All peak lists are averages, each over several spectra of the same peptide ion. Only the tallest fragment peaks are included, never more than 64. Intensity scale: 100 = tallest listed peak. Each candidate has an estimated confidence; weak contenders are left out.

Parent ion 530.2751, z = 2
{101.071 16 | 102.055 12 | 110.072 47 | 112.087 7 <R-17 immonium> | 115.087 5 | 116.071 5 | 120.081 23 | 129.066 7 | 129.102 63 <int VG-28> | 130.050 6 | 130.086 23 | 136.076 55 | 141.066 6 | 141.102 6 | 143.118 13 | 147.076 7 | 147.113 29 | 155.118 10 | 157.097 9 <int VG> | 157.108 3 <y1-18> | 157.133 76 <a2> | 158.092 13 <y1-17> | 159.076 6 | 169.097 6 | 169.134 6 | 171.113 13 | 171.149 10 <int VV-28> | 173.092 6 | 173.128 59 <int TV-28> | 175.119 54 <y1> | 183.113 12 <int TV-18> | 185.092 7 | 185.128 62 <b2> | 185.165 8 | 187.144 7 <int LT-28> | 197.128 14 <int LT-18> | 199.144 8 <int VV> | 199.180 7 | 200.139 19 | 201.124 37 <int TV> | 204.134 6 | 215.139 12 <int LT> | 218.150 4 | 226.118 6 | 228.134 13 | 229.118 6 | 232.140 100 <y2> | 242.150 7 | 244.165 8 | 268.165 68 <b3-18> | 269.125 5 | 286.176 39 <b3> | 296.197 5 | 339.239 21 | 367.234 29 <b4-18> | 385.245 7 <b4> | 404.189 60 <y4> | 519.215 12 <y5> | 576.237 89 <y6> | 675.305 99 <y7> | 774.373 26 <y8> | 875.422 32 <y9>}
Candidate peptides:
#1 ALTVVGDGN[Deamidated]GR - 99%
Modifications: deamidation on N9 | Theoretical neutral mass: 1058.5356 Da | Explained intensity: 70% | Protein: Small ribosomal subunit protein uS5 (rpsE, P0A7W1) | Protein positions: 35-45 | Taxon: Escherichia coli | Order not shown by the fragments: A1-L2, G8-N9

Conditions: Origin (species): Escherichia coli. Acquired with HCD fragmentation.